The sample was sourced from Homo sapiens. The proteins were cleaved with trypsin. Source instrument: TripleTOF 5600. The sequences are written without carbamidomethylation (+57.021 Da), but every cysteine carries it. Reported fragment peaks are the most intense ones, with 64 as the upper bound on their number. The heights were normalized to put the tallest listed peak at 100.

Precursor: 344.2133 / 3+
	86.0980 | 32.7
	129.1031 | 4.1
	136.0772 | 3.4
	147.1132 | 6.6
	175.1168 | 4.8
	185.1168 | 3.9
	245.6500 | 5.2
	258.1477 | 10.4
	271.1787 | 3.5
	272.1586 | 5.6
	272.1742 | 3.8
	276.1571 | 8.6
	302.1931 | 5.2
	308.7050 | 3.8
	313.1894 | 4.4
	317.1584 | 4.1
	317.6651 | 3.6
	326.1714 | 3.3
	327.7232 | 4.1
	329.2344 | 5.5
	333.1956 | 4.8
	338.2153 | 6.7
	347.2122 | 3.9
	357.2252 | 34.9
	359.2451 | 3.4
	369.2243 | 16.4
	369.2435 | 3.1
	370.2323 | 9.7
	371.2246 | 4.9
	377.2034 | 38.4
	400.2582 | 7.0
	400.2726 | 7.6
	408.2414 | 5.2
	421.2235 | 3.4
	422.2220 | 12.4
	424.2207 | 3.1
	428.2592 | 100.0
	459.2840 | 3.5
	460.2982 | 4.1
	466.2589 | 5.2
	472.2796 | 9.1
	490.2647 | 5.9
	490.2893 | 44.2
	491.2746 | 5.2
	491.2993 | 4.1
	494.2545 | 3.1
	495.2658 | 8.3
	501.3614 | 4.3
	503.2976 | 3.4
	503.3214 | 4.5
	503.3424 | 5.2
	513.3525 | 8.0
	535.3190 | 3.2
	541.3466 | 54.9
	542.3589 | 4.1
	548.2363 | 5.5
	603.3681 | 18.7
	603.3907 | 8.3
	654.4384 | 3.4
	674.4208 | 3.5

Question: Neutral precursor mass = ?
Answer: 1029.618 Da, i.e. (m/z − 1.00728) × 3.

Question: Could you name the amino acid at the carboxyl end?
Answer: The residue is lysine (K).

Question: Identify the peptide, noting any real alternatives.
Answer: RTVALLTEK
Chance of being right: 99%
Runners-up: none

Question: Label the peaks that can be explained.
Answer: 86.0980 (L/I immonium) | 129.1031 (y1-H2O) | 147.1132 (y1) | 245.6500 (y4++) | 258.1477 (y2-H2O) | 271.1787 (b5++) | 276.1571 (y2) | 302.1931 (y5++) | 327.7232 (b6++) | 329.2344 (a3) | 338.2153 (prec-H2O+++) | 357.2252 (b3) | 369.2435 (b7-H2O++) | 377.2034 (y3) | 428.2592 (b4) | 472.2796 (y4-H2O) | 490.2893 (y4) | 513.3525 (a5) | 541.3466 (b5) | 603.3681 (y5) | 654.4384 (b6) | 674.4208 (y6)

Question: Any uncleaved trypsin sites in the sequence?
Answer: n = 1; after R1.

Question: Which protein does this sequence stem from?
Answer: Mitochondrial inner membrane m-AAA protease component AFG3L2 (AFG3L2, Q9Y4W6), residues 711 to 719.